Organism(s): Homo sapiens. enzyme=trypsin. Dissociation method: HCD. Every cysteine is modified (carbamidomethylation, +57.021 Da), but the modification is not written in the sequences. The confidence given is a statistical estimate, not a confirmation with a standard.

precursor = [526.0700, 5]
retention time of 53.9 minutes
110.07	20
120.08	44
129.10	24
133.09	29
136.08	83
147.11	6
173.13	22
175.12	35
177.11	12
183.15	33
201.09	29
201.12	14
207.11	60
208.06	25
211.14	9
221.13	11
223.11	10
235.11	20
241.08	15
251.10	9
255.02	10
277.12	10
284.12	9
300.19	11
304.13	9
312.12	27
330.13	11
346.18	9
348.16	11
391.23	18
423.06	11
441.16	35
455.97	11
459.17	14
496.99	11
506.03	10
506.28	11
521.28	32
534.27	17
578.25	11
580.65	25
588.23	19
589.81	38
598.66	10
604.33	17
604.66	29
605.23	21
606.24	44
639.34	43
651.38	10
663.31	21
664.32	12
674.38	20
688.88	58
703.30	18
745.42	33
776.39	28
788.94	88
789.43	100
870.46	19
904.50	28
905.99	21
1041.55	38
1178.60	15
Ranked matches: {"EEAEFPIAYSIVVHHKIEMLDR": 0.90}
Elemental formula: C119H184N30O35S
Intensity explained: 83%
Protein match: Beta-1,3-galactosyl-O-glycosyl-glycoprotein beta-1,6-N-acetylglucosaminyltransferase (GCNT1, Q02742)
Protein positions: 117-138
Species: Homo sapiens
Observed mass: 2625.314 Da
Ions assigned: immonium H at 110.07, immonium F at 120.08, immonium Y at 136.08, int(SI-28) at 173.13, y1 at 175.12, int(PI-28) at 183.15, int(EA) at 201.09, int(SI) at 201.12, int(AY-28) at 207.11, int(PI) at 211.14, int(YS-28) at 223.11, int(AY) at 235.11, b2-18 at 241.08, int(YS) at 251.10, int(EF) at 277.12, int(SIV) at 300.19, b3-18 at 312.12, b3 at 330.13, int(AEF) at 348.16, b4-18 at 441.16, b4 at 459.17, y8^2 at 521.28, y4 at 534.27, a5 at 578.25, y14^3 at 580.65, b5-18 at 588.23, y9^2 at 589.81, y15^3 at 604.33, y15^3+i at 604.66, b5 at 606.24, y10^2 at 639.34, y5 at 663.31, y17^3 at 674.38, y11^2 at 688.88, b6 at 703.30, y12^2 at 745.42, y6 at 776.39, y13^2 at 788.94, y13^2+i at 789.43, y14^2 at 870.46, y7 at 904.50, y15^2 at 905.99, y8 at 1041.55, y9 at 1178.60